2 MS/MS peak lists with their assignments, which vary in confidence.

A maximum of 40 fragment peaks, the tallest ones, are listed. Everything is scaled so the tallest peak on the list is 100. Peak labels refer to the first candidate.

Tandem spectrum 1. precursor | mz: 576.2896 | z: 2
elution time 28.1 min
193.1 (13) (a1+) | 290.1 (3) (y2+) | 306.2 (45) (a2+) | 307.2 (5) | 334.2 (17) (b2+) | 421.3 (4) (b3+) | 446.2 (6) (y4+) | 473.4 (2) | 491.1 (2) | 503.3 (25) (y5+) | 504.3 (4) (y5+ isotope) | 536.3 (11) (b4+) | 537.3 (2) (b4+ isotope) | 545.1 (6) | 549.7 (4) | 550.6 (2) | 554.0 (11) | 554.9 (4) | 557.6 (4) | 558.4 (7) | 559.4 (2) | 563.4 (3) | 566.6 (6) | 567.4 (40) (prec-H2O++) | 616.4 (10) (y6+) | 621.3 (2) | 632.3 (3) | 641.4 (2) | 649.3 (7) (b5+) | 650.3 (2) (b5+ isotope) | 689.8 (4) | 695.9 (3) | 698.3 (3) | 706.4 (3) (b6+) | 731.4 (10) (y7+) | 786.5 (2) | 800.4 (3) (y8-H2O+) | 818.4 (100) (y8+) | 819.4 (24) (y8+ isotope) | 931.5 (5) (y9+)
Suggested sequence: (cam)-YLSDLGGVDR
Estimated probability: 0.80
Other candidates: -
Observed mass: 1150.565 Da

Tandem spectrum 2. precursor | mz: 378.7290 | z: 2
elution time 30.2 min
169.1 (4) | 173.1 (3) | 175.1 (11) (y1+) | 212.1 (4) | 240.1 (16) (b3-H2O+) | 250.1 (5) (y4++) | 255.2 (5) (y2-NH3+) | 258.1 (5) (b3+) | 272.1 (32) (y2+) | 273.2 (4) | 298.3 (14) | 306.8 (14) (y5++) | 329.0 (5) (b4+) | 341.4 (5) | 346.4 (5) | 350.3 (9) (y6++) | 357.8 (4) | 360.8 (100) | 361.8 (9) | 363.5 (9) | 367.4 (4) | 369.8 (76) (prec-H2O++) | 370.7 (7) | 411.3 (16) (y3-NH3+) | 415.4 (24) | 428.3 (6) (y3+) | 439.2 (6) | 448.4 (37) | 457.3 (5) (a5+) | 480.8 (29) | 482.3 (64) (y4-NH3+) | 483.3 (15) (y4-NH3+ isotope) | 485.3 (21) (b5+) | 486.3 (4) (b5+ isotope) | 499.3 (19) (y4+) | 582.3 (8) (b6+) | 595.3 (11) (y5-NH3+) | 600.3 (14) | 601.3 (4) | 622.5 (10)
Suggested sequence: GSIARPR
Estimated probability: 0.99
Other candidates: -
Calculated mass: 755.4402 Da | Error: +4.3 ppm | From protein: Uncharacterized GMC-type oxidoreductase Rv1279 (Rv1279, P9WMV5) | Species: Mycobacterium tuberculosis | Observed mass: 755.443 Da | Cleavage: one end was not made by the enzyme

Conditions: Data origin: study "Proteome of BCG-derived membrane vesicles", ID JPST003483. In terms of species, the sample is from Mycobacterium tuberculosis variant bovis BCG. Vesicle proteins (10 µg) separated by 12% SDS-PAGE, Coomassie stained, 4 gel pieces per lane excised, reduced, alkylated, trypsin in-gel digested; nanoLC-MS/MS on Orbitrap Velos Pro with Advance UHPLC. The sample: strain: BCG; material: membrane vesicles; extract: SDS-PAGE in-gel tryptic digest. Enzymatic digestion was performed using trypsin. Tandem mass spectra were obtained on LTQ Orbitrap Velos Pro. MS2 resolution: low (0.5 m/z tolerance).